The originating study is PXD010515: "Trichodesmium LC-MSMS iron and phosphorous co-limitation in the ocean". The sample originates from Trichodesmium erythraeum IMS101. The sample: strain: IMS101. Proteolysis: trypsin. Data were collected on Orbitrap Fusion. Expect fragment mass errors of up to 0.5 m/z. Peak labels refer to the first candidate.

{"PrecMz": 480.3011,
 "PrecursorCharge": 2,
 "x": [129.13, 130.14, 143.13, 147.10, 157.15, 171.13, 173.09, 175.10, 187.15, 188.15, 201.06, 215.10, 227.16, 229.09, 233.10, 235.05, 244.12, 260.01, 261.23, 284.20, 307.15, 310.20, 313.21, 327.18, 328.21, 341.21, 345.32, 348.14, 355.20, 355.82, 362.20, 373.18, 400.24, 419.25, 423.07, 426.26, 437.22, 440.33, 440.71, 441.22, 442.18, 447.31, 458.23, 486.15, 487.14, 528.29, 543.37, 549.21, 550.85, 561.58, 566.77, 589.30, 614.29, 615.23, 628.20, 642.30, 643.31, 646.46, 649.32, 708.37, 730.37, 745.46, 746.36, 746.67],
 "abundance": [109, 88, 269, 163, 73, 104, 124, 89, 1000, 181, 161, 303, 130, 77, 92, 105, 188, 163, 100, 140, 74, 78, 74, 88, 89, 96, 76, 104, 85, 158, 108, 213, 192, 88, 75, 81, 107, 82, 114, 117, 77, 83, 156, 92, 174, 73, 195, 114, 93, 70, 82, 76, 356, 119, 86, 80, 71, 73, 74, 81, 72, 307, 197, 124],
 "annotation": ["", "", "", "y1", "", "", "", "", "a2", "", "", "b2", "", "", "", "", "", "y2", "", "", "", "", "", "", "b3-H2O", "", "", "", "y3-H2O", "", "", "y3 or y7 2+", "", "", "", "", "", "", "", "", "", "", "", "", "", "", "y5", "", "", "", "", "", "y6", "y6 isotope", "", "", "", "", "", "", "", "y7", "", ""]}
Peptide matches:
1. TIMAGLLLK: very high, 99%
Formula: C44H82N10O11S
Theoretical neutral mass: 958.5885 Da
Precursor error: -0.9 ppm
Source protein: Helicase-like (Tery_4276, Q10WV1)
Position in protein: 133-141
Precursor neutral mass: 958.588 Da
Order taken from the database: T1-I2, G5-L7